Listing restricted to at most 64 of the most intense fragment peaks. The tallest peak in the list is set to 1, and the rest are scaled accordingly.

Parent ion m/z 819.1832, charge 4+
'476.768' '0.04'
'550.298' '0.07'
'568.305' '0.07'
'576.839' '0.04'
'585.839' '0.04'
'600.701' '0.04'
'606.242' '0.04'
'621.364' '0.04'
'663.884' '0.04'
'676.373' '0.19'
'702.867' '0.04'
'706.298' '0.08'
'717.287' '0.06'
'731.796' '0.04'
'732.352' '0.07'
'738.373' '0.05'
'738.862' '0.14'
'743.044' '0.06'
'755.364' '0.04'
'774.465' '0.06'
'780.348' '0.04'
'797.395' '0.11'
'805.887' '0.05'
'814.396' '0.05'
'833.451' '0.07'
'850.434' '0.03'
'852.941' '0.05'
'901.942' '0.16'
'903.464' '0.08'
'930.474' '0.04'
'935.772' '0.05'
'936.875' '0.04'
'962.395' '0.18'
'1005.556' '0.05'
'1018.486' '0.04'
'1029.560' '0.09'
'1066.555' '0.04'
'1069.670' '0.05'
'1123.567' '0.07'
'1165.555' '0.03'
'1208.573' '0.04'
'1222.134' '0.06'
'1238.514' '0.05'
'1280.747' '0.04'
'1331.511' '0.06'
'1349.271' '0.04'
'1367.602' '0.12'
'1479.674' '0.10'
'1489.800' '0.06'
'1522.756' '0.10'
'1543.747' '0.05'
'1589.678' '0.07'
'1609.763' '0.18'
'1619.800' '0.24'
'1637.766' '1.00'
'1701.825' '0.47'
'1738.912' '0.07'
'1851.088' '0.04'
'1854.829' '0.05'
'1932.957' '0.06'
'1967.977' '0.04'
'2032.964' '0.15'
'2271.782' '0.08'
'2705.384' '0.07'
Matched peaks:
y(14)++: 738.37
y(16) +PE: 1701.83
y(17)++ +T: 901.94
y(19) +TE: 2032.96
b(6): 568.31
b(9) +PPA: 833.45
b(11) +PV: 1029.56
b(6)-H2O: 550.30
Putative IDs:
- TAPVQAPPAPVIVTETPEPAM(+15.99)TSGVYRPPGAR	60%

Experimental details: In terms of species, the sample is from Homo sapiens. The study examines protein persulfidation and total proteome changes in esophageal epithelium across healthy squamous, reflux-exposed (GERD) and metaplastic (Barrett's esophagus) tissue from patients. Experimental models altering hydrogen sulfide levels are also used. Sample conditions: material: esophageal biopsy. Cleavage enzyme: trypsin. Run on timsTOF Pro 2.